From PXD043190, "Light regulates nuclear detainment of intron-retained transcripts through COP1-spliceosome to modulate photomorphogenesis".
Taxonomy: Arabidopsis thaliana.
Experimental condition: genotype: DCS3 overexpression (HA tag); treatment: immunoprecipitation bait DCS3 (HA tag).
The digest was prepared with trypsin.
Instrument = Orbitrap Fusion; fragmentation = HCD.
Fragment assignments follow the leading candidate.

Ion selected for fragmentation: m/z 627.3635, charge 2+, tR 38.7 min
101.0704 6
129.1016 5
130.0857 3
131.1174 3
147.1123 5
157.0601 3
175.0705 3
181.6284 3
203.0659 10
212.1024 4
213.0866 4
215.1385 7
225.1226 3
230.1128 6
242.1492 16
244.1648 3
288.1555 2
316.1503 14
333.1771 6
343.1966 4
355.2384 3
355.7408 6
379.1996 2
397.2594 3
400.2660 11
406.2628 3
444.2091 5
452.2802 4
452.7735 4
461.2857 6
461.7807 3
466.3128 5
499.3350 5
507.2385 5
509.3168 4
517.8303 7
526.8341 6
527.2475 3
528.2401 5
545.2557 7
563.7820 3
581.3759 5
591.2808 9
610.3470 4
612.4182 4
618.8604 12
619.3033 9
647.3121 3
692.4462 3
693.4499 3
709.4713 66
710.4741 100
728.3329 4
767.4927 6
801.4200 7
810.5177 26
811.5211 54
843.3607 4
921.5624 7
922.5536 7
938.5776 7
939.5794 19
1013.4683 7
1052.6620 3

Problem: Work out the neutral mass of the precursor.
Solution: 1252.712 Da. Working: subtract the proton mass 1.00728 from the m/z, then multiply by 2.

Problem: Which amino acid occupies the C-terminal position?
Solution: It is lysine (K).

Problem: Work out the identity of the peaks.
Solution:
101.0704  immonium Q
129.1016  y1-H2O+
130.0857  y1-NH3+
147.1123  y1+
175.0705  a2+
203.0659  b2+
244.1648  y2+
288.1555  a3+
316.1503  b3+
343.1966  internal LQT
355.2384  y6++
400.2660  y3+
444.2091  b4+
466.3128  internal PLVR
499.3350  y4+
527.2475  b5-H2O+
545.2557  b5+
612.4182  y5+
692.4462  y6-NH3+
709.4713  y6+
810.5177  y7+
938.5776  y8+

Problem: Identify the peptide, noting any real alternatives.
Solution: {"SDLQTPLVRPK": "99%"}
Further peaks fit a co-eluting peptide: ELGLDHPDTMK (2+, m/z 628.30): y3+ 379.1996, y5+ 591.2808, y7+ 843.3607, y9+ 1013.4683